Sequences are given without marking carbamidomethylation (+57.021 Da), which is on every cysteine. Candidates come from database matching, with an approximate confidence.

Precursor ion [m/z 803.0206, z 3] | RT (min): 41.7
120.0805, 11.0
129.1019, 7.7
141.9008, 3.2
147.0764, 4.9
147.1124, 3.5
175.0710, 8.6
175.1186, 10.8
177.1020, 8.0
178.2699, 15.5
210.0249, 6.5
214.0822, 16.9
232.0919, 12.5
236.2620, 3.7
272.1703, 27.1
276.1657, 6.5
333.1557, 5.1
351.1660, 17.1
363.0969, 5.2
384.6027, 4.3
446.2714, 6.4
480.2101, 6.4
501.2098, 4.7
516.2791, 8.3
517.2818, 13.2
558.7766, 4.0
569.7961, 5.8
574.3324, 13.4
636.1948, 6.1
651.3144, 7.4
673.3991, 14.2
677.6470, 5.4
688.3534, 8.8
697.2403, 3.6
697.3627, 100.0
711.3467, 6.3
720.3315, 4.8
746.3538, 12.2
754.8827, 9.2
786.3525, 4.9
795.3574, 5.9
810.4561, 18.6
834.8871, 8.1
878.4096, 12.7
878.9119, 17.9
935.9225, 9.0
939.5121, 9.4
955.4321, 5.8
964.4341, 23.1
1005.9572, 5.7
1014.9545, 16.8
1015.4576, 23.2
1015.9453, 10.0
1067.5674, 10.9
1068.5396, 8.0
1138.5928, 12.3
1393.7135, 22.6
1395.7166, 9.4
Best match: SSGFTGN(+0.98)SCDPGTAQEHVQAVTR (high, 98%)
Modifications: deamidation on N7; Chemical formula: C97H151N31O39S; Error: -4.4 ppm; Matched intensity: 69%; Backbone bonds with an ion: 18 of 22; From protein: V-type proton ATPase subunit B, kidney isoform (Atp6v1b1, Q91YH6); Location: 9-31
Ions assigned: 120.0805 F immonium; 147.0764 a2; 175.0710 b2; 175.1186 y1; 214.0822 b3-H2O; 232.0919 b3; 276.1657 y2; 363.0969 int. N(+0.98)SC; 446.2714 y4; 480.2101 b5; 569.7961 y10^2; 574.3324 y5; 673.3991 y6; 688.3534 y13-H2O^2; 697.3627 y13^2; 746.3538 y14-NH3^2; 754.8827 y14^2; 810.4561 y7; 834.8871 y15^2; 878.4096 y16^2; 878.9119 y16^2+i; 935.9225 y17^2; 939.5121 y8; 955.4321 y18-H2O^2; 964.4341 y18^2; 1005.9572 y19-H2O^2; 1014.9545 y19^2; 1015.4576 y19^2+i; 1067.5674 y9; 1138.5928 y10; 1393.7135 y13

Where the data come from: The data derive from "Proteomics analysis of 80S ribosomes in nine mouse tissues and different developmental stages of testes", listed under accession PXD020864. Origin (species): Mus musculus. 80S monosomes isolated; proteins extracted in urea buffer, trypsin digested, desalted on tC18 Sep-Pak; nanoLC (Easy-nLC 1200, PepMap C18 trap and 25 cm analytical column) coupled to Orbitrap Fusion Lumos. Sample conditions: material: kidney; time: adult; extract: 80S ribosome (monosome) proteins. Proteins were proteolysed with trypsin. Recorded with HCD fragmentation (instrument: Orbitrap Fusion Lumos).